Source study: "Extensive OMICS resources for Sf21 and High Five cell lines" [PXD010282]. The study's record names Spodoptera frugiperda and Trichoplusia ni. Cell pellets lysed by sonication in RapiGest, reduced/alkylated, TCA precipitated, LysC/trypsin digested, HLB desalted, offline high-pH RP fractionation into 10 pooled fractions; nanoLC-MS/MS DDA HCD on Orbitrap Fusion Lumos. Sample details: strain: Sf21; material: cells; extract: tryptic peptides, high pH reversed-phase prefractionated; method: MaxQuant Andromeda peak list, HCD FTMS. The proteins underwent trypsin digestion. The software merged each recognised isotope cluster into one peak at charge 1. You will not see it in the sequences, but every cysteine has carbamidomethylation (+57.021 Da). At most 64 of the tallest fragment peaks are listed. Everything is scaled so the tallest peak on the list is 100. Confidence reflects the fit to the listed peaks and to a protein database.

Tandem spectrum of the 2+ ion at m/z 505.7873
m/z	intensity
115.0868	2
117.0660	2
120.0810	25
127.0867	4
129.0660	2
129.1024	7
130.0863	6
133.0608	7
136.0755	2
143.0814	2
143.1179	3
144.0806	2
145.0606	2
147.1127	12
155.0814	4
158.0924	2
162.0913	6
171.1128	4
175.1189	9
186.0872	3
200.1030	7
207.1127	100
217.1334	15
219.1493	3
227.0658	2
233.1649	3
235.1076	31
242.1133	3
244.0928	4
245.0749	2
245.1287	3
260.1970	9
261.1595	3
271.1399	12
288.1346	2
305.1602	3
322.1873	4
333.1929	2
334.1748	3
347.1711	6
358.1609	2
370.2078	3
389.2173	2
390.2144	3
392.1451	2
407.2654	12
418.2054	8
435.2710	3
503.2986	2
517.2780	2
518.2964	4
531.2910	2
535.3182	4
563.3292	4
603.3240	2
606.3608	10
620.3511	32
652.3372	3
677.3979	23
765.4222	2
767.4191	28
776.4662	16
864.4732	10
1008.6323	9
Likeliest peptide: SFVAAQFLK
Reliability: 99%
Modified residues: none
Molecular formula: C49H75N11O12
Share of listed intensity explained: 62%
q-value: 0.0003
Measured neutral mass: 1009.560 Da
Order taken from the database: S1-F2
Ion assignments: int AA-CO 115.0868, F immonium 120.0810, y1-H2O 129.1024, y1-NH3 130.0863, int AA 143.0814, int VA-CO 143.1179, y1 147.1127, int VA 171.1128, int AQ 200.1030, a2 207.1127, int FL-CO 233.1649, b2 235.1076, y2 260.1970, int FL 261.1595, int AAQ 271.1399, b3 334.1748, int AQF 347.1711, int VAAQ 370.2078, int QFL 389.2173, y3 407.2654, int AAQF 418.2054, y4-NH3 518.2964, y4 535.3182, y5 606.3608, y6 677.3979, y7 776.4662